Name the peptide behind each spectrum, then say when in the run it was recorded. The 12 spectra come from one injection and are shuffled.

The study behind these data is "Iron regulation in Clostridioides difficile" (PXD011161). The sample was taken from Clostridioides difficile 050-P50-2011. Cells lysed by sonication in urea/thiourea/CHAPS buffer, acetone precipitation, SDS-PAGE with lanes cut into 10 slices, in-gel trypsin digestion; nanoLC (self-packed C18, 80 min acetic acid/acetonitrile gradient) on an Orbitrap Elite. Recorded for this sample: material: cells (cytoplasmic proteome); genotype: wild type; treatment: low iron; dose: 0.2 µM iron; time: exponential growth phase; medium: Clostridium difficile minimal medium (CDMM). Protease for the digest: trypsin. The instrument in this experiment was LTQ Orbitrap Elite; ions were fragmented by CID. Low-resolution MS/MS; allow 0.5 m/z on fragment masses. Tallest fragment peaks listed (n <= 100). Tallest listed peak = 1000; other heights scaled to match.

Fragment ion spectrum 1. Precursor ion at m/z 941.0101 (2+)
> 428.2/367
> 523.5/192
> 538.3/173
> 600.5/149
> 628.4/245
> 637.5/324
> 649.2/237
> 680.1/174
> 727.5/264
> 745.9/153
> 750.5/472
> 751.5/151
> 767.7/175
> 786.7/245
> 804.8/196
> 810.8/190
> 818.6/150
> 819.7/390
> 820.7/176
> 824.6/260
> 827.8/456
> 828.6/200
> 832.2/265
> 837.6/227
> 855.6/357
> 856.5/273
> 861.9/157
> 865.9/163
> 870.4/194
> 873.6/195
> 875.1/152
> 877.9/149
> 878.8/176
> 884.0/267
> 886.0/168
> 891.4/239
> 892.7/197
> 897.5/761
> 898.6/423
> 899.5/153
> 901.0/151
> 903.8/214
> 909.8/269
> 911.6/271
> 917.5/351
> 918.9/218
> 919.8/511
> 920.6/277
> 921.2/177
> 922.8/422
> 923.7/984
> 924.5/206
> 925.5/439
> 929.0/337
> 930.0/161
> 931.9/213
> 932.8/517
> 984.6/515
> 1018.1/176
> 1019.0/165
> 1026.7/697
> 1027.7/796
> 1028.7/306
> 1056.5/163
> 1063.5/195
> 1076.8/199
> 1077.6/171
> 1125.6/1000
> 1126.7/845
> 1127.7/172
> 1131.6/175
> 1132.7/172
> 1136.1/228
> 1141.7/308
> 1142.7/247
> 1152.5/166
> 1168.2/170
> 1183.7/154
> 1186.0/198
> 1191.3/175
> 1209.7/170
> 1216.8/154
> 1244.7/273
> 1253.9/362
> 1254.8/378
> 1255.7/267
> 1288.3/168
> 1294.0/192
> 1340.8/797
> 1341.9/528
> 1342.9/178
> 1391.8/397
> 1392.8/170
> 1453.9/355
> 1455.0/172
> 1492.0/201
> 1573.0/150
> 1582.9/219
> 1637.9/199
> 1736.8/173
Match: NLAEISKVEFLNNVYK [confident]
Identified fragments:
- b4, 428.2
- y4 or b5-H2O, 523.5
- a6, 600.5
- b6, 628.4
- y5, 637.5
- y12++, 727.5
- y6, 750.5
- y6 iso1, 751.5
- y14++, 827.8
- b8-H2O, 837.6
- b8, 855.6
- y7, 897.5
- y7 iso1, 898.6
- parent-H2O++, 931.9
- b9, 984.6
- y8, 1026.7
- y9, 1125.6
- y9 iso1, 1126.7
- b10, 1131.6
- b11, 1244.7
- y10, 1253.9
- y11, 1340.8
- y11 iso1, 1341.9
- y12, 1453.9
- y12 iso1, 1455.0
- y13, 1582.9
Elution time: 69.4 minutes

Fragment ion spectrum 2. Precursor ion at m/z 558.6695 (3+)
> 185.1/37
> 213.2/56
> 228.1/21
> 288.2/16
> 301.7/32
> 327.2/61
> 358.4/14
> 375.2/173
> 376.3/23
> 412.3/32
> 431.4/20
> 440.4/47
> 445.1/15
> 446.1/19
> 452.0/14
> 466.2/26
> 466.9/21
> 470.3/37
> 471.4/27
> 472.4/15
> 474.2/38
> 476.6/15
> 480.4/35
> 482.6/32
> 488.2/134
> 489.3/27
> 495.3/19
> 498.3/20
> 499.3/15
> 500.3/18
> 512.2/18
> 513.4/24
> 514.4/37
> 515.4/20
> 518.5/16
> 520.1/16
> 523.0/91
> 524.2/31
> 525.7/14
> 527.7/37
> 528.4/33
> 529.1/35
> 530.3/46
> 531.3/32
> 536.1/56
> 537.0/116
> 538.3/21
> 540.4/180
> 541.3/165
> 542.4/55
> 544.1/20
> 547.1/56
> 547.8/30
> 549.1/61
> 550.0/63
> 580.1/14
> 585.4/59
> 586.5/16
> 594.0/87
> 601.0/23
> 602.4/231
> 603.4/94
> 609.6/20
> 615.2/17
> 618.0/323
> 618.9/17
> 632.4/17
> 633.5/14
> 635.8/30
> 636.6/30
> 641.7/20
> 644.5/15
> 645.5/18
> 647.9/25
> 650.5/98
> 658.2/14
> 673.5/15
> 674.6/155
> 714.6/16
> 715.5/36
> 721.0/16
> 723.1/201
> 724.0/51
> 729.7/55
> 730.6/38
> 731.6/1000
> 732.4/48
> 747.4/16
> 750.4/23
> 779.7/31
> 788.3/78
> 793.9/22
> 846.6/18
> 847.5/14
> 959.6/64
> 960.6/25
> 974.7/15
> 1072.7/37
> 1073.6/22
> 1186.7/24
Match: VLNLYKDLLNISLR [confident]
Identified fragments:
- a2, 185.1
- b2, 213.2
- b3, 327.2
- y3, 375.2
- y3 iso1, 376.3
- b4, 440.4
- y4-H2O, 470.3
- b8++, 480.4
- y4 or y12+++, 488.2
- b9++, 537.0
- b10++, 594.0
- y5, 602.4
- y10++, 618.0
- b11++, 650.5
- y11++, 674.6
- y6, 715.5
- y12++, 731.6
- b8, 959.6
- b8 iso1, 960.6
- b9, 1072.7
- b9 iso1, 1073.6
- b10, 1186.7
Elution time: 76.3 minutes

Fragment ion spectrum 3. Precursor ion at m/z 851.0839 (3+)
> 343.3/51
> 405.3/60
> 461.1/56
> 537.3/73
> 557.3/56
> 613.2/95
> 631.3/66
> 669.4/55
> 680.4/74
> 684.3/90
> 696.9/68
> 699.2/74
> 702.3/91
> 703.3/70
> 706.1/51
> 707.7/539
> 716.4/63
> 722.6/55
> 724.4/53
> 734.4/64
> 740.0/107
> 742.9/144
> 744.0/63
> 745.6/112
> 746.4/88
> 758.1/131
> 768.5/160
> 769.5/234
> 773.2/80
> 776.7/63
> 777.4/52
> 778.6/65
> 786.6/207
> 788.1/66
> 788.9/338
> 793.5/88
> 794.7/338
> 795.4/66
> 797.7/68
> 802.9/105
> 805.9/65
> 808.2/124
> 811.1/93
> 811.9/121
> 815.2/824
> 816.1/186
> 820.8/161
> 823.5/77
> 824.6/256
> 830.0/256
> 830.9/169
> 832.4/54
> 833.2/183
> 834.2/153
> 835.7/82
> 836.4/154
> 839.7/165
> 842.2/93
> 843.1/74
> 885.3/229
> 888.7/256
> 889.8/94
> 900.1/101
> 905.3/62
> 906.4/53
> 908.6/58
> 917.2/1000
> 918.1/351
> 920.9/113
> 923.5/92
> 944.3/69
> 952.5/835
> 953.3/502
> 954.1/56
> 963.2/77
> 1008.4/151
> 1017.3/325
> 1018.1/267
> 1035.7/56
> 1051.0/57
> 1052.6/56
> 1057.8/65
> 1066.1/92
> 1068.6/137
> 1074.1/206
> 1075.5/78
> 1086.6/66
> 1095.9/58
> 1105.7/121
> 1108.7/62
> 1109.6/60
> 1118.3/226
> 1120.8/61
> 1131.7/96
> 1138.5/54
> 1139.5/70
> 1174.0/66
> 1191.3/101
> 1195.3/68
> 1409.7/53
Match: GLFSNEAGM[+15.9949]GSAPNAAATAHVTHPVK [confident]
Identified fragments:
- y3, 343.3
- b4, 405.3
- b6-NH3, 631.3
- y6, 680.4
- y14++, 707.7
- y15++, 742.9
- y23+++, 745.6
- b24+++, 769.5
- y16++, 786.6
- y24+++, 794.7
- y17++, 815.2
- y18++ or y8, 888.7
- b9-H2O, 905.3
- y19++, 917.2
- b9, 923.5
- y20++, 952.5
- y21++, 1017.3
- y22++, 1074.1
- y11, 1131.7
- b12, 1138.5
- y24++, 1191.3
Elution time: 44.8 minutes

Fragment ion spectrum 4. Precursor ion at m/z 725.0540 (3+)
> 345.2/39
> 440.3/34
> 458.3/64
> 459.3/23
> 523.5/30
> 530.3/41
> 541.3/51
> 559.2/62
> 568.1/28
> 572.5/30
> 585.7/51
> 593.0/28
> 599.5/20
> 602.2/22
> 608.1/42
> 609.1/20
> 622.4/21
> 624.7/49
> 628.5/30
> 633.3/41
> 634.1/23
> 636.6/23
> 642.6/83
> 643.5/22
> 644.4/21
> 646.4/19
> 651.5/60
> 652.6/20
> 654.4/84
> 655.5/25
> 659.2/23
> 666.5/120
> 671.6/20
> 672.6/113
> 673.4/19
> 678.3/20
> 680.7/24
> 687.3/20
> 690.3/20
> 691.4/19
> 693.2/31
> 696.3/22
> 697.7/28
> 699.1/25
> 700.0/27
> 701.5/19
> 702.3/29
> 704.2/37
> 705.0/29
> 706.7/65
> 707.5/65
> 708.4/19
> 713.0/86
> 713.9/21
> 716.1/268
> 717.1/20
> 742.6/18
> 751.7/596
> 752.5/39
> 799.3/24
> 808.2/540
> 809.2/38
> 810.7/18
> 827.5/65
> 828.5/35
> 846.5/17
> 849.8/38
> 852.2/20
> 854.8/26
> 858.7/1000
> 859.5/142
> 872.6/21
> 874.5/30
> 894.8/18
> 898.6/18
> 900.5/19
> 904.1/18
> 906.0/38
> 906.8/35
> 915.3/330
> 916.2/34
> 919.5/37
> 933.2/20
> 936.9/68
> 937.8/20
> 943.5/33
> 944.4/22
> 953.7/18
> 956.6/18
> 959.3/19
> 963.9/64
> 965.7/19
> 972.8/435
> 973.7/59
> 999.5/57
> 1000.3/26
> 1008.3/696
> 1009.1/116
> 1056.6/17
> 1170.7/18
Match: SAADLTLAESALLAGSTKNPSR [confident]
Identified fragments:
- b4, 345.2
- b5-H2O, 440.3
- b5, 458.3
- b5 iso1, 459.3
- y13-H2O++, 642.6
- b7-H2O, 654.4
- b7-H2O iso1, 655.5
- y20-H2O+++, 666.5
- b7 or y20+++, 672.6
- y6, 702.3
- y14++, 716.1
- y15++, 751.7
- y16++, 808.2
- y17++, 858.7
- b9, 872.6
- y18++, 915.3
- y19++, 972.8
- y20++, 1008.3
Elution time: 66.0 minutes

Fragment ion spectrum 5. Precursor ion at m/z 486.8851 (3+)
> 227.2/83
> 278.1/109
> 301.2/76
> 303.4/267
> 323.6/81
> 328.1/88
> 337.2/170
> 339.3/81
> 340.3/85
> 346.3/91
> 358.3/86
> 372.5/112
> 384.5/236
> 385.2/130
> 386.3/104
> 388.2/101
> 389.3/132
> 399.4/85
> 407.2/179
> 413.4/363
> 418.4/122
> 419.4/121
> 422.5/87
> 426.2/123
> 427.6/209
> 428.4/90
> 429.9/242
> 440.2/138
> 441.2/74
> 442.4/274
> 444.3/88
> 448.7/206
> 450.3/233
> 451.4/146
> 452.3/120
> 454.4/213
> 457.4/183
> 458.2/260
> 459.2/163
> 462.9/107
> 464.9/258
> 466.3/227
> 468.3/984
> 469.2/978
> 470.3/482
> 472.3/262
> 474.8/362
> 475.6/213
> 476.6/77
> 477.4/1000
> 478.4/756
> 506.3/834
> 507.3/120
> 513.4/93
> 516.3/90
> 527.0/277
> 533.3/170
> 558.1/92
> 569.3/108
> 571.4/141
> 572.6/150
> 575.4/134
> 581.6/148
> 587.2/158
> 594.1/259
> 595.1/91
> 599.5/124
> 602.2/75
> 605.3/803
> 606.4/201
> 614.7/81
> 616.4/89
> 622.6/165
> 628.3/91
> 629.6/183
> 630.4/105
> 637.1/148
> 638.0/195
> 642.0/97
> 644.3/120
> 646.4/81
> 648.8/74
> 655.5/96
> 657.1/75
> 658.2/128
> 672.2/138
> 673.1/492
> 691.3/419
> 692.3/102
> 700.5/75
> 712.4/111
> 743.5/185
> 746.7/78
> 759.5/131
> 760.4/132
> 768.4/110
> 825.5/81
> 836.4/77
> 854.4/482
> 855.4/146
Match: SGGSEDTGYVVEMK [confident]
Identified fragments:
- y2, 278.1
- b8++, 346.3
- y3, 407.2
- y7++, 413.4
- b10-H2O++, 468.3
- b10++, 477.4
- y4, 506.3
- y4 iso1, 507.3
- b11++, 527.0
- y5, 605.3
- y5 iso1, 606.4
- y12-H2O++, 648.8
- b13++, 657.1
- b8, 691.3
- b8 iso1, 692.3
- y6, 768.4
- y7, 825.5
- b9-H2O, 836.4
- b9, 854.4
- b9 iso1, 855.4
Elution time: 40.8 minutes

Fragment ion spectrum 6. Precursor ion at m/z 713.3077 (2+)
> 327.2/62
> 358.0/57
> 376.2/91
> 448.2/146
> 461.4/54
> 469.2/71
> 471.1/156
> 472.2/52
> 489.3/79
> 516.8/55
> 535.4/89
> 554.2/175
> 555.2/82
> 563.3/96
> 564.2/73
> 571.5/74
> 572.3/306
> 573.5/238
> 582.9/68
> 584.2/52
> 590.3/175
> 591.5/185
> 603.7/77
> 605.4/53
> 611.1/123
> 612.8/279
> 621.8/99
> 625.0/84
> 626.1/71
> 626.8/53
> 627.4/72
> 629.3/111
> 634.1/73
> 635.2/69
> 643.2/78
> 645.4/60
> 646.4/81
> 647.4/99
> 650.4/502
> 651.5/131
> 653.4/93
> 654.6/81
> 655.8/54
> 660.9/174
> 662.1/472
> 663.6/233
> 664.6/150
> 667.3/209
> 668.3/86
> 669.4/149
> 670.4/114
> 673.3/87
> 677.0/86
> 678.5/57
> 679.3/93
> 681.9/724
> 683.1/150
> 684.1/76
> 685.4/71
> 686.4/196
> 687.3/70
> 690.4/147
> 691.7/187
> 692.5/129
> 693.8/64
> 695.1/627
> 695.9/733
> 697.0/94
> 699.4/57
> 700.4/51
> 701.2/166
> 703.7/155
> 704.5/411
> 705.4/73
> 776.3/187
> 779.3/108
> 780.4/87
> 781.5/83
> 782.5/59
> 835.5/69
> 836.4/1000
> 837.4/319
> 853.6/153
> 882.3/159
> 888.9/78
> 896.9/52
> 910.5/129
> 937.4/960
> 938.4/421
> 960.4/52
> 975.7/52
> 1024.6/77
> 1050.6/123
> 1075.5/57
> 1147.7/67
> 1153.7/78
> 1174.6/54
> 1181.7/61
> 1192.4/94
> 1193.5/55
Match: EDMLTGESDDVSK [confident]
Identified fragments:
- b3, 376.2
- y4, 448.2
- y9++, 469.2
- b4, 489.3
- y5, 563.3
- b5-H2O, 572.3
- b5, 590.3
- y11++, 591.5
- b6-H2O, 629.3
- b6, 647.4
- y6, 650.4
- y6 iso1, 651.5
- parent-H2O++, 704.5
- b7, 776.3
- y7, 779.3
- y8, 836.4
- y8 iso1, 837.4
- y9, 937.4
- y9 iso1, 938.4
- b9-H2O, 960.4
- y10, 1050.6
- b11, 1192.4
- b11 iso1, 1193.5
Elution time: 39.5 minutes

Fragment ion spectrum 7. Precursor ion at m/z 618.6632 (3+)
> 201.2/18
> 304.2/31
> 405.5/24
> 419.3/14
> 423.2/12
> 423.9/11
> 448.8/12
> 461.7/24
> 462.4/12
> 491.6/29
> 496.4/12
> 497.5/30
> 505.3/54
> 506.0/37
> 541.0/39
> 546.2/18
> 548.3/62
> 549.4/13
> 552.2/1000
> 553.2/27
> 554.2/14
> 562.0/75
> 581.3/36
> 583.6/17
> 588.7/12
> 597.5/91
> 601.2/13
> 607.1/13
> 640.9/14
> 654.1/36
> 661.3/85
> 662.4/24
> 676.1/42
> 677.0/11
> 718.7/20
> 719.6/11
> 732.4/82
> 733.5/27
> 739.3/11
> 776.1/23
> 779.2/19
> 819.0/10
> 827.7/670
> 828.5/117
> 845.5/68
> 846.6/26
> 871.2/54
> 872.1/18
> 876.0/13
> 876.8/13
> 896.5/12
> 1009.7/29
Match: ISPYLQHAVIAIEDER [confident]
Identified fragments:
- y2, 304.2
- b9++, 505.3
- y4, 548.3
- y4 iso1, 549.4
- y14+++, 552.2
- b10++, 562.0
- b11++, 597.5
- b12++, 654.1
- y5, 661.3
- y5 iso1, 662.4
- b13++, 718.7
- y6, 732.4
- y6 iso1, 733.5
- b14++, 776.1
- y14++, 827.7
- y7, 845.5
- y7 iso1, 846.6
- y15++, 871.2
- b9, 1009.7
Elution time: 70.2 minutes

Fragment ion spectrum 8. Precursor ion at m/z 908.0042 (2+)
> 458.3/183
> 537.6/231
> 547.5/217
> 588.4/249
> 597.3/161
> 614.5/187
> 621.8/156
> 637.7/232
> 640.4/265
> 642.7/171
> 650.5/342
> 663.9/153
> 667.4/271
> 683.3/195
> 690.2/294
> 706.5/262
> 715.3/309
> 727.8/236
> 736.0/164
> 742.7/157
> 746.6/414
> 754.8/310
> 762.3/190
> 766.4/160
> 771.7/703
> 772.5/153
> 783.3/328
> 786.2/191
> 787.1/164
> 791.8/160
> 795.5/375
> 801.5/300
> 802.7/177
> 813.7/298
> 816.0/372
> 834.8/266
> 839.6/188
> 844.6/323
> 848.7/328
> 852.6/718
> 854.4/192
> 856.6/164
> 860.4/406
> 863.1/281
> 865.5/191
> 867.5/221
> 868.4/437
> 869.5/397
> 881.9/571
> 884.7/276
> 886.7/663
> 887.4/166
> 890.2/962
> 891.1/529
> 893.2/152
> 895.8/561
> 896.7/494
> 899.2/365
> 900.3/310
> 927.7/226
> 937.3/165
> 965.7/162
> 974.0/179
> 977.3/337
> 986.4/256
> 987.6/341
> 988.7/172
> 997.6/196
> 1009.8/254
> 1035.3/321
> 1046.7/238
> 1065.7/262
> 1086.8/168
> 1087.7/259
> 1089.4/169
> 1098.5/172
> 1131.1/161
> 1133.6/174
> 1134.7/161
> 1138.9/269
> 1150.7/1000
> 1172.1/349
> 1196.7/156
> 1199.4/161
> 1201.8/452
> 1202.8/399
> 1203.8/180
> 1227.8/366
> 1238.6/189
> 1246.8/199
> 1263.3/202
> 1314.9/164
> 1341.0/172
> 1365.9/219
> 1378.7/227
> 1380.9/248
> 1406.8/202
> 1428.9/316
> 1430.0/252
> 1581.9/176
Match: SGEINLNTGKNVIQLSK [confident]
Identified fragments:
- y4-NH3, 458.3
- y5, 588.4
- b6-NH3, 597.3
- b6, 614.5
- y13++, 715.3
- y14++, 771.7
- y7, 801.5
- y7 iso1, 802.7
- b9, 886.7
- parent-H2O++, 899.2
- b10-NH3, 997.6
- y10, 1087.7
- y11, 1201.8
- y11 iso1, 1202.8
- b12, 1227.8
- y12, 1314.9
- y13, 1428.9
- y13 iso1, 1430.0
- b15, 1581.9
Elution time: 50.8 minutes

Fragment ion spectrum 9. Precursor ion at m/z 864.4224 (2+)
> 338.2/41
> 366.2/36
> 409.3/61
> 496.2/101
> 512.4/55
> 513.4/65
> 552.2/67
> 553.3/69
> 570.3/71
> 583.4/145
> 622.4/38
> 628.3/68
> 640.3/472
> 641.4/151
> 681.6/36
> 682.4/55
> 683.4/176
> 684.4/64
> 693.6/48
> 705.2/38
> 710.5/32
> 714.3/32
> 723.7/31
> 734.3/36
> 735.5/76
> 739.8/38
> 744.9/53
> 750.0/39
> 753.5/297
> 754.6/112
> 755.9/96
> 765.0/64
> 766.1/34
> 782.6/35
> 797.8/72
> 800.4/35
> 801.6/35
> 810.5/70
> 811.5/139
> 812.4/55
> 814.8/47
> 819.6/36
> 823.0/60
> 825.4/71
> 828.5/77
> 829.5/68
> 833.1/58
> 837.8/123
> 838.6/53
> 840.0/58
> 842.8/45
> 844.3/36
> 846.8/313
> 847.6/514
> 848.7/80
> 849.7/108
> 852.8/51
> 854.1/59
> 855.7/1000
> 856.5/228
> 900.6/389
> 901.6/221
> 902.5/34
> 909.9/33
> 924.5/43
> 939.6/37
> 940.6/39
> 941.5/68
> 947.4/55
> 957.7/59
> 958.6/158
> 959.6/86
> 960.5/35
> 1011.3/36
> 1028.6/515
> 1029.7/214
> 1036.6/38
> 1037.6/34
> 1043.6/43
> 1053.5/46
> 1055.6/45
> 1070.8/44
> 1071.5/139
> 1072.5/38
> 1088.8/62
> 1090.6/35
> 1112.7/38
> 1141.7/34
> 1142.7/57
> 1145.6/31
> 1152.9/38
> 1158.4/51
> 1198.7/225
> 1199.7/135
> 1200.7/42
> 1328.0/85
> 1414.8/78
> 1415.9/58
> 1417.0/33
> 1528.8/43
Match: QANSEGIQFLGSSAYR [confident]
Identified fragments:
- y2, 338.2
- y3, 409.3
- y4, 496.2
- b5-H2O, 512.4
- b5-NH3, 513.4
- b6-NH3, 570.3
- y5, 583.4
- y6-H2O, 622.4
- y6, 640.3
- y6 iso1, 641.4
- b7-H2O, 682.4
- b7-NH3, 683.4
- b7-NH3 iso1, 684.4
- y7-H2O, 735.5
- y7, 753.5
- y7 iso1, 754.6
- y14-H2O++, 755.9
- b8-H2O, 810.5
- b8-NH3, 811.5
- b8-NH3 iso1, 812.4
- b8, 828.5
- parent-H2O++, 855.7
- y8, 900.6
- y8 iso1, 901.6
- b9-NH3, 958.6
- b9-NH3 iso1, 959.6
- y9, 1028.6
- y9 iso1, 1029.7
- b10-NH3, 1071.5
- b10-NH3 iso1, 1072.5
- b10, 1088.8
- y10, 1141.7
- b11, 1145.6
- y11, 1198.7
- y11 iso1, 1199.7
- y13, 1414.8
- y13 iso1, 1415.9
- y14, 1528.8
Elution time: 54.8 minutes

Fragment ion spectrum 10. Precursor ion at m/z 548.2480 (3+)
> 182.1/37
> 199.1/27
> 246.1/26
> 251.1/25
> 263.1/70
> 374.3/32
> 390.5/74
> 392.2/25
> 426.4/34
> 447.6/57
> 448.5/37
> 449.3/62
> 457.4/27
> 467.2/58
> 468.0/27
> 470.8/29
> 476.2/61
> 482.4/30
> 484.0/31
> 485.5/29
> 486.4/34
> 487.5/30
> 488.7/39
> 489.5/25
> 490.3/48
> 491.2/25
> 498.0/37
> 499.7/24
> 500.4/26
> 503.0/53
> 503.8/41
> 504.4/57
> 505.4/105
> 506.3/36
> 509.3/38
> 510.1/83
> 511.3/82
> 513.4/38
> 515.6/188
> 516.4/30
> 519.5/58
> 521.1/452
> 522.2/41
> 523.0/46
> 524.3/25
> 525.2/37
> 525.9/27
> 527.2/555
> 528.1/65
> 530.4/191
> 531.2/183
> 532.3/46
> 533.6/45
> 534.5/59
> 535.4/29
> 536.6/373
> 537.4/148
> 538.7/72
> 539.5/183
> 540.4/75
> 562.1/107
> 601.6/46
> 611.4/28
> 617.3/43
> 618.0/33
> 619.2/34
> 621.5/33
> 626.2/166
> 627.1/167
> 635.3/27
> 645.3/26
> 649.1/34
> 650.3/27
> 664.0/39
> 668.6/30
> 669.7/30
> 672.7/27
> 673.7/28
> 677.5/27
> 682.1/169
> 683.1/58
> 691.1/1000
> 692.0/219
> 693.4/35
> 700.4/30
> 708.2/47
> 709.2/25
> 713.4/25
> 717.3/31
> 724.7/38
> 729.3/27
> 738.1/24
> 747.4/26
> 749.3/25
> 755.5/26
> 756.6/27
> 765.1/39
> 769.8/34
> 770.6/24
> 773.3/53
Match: DM[+15.9949]EELDDLYNKNK [confident]
Identified fragments:
- b2, 263.1
- y8++, 505.4
- y12+++, 510.1
- b4, 521.1
- b4 iso1, 522.2
- y9++, 562.1
- y10++, 626.2
- y11++, 691.1
Elution time: 45.5 minutes

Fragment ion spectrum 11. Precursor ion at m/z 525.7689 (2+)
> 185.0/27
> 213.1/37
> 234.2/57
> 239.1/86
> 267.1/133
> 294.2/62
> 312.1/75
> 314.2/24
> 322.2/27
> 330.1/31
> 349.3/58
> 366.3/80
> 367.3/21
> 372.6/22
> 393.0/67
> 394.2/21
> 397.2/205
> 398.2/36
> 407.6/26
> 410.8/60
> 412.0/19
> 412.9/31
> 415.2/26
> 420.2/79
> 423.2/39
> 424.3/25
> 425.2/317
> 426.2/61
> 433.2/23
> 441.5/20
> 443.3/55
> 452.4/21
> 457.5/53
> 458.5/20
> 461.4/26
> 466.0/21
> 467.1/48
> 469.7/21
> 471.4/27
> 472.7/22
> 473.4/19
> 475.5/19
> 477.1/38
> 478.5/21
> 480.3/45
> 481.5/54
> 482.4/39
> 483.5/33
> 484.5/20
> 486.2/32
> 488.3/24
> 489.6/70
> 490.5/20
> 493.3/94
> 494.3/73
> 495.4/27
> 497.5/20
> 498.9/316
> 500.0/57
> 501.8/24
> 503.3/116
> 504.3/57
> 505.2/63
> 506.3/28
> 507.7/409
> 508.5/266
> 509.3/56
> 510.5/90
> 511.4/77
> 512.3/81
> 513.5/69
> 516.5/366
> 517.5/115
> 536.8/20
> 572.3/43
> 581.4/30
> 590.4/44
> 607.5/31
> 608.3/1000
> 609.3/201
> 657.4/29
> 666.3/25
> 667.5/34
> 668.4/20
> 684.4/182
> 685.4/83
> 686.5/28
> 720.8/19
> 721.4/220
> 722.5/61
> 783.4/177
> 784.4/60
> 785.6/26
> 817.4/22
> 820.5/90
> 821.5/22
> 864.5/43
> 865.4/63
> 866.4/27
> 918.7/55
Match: ETVISTADSK [confident]
Identified fragments:
- b2-H2O, 213.1
- y2, 234.2
- b3-H2O, 312.1
- y3, 349.3
- y4, 420.2
- b4-H2O, 425.2
- b4-H2O iso1, 426.2
- b4, 443.3
- y5-H2O, 503.3
- b5-H2O, 512.3
- parent-H2O++, 516.5
- y6, 608.3
- y6 iso1, 609.3
- b7-H2O, 684.4
- b7-H2O iso1, 685.4
- y7, 721.4
- y7 iso1, 722.5
- b8, 817.4
- y8, 820.5
- y8 iso1, 821.5
Elution time: 24.2 minutes

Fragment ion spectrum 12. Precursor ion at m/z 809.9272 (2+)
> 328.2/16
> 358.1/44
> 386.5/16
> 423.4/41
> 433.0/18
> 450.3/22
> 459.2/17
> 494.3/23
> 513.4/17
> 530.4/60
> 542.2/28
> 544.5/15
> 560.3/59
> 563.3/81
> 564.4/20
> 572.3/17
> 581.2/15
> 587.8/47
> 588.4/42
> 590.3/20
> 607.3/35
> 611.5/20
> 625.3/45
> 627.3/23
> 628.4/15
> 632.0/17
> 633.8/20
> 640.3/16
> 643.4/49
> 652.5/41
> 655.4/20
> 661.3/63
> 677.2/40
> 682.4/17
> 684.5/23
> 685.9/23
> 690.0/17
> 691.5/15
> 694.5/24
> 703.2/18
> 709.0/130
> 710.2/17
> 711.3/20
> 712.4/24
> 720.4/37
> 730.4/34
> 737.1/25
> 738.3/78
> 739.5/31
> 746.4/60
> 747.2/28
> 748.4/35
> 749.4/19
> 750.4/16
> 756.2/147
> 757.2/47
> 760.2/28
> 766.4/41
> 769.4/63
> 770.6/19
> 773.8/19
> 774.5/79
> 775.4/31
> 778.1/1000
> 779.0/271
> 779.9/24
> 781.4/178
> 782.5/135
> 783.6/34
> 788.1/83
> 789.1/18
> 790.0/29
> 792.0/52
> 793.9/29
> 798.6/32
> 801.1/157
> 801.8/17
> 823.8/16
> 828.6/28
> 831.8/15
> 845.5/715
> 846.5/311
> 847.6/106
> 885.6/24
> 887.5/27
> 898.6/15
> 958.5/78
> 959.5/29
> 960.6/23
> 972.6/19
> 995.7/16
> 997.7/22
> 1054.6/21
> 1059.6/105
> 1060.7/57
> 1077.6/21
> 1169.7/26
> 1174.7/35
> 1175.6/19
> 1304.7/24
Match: TTLEDTLPGKLM[+15.9949]QR [confident]
Identified fragments:
- y3, 450.3
- b5-H2O, 542.2
- b5, 560.3
- y4, 563.3
- y4 iso1, 564.4
- b6, 661.3
- y12++, 709.0
- y6-H2O, 730.4
- a7, 746.4
- y6, 748.4
- y6 iso1, 749.4
- b7, 774.5
- b7 iso1, 775.4
- parent-H2O++, 801.1
- y7, 845.5
- y7 iso1, 846.5
- y8, 958.5
- y8 iso1, 959.5
- y9, 1059.6
- y9 iso1, 1060.7
- b11, 1169.7
- y10, 1174.7
- y10 iso1, 1175.6
Elution time: 48.2 minutes